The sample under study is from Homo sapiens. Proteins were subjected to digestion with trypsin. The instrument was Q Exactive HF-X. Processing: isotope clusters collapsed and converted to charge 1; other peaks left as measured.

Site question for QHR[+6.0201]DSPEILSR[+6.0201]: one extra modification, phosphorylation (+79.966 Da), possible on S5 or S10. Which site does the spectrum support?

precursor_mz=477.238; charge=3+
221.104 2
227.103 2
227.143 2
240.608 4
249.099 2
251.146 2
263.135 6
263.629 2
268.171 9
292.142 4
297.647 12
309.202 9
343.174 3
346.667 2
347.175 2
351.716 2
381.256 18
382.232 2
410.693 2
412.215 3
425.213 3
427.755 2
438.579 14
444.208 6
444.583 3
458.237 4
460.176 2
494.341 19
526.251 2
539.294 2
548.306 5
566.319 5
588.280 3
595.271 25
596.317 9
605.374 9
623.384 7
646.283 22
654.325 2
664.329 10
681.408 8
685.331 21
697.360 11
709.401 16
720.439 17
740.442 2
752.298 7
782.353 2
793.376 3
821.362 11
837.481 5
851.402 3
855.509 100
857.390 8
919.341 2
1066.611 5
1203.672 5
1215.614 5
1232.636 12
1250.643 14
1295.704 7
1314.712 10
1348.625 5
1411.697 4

A fit to y3 at 381.256, y4 at 494.341 and y6 at 720.439 is obtained with S5 and not with S10. The residue carrying it is S5: QHR[+6.0201]DS[+79.9663]PEILSR[+6.0201].

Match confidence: 99%
Peak labels:
b2-NH3	249.10
y2-NH3	251.15
b4-H2O(2+)	263.14
b4-NH3(2+)	263.63
y2	268.17
y6-H2O(2+)	351.72
y3	381.26
precursor-H3PO4(3+)	444.58
b7-NH3(2+)	460.18
y4	494.34
b4-NH3	526.25
y5-H2O	605.37
y5	623.38
y6	720.44
b7-NH3	919.34
y9-H3PO4	1066.61
y10-H3PO4	1203.67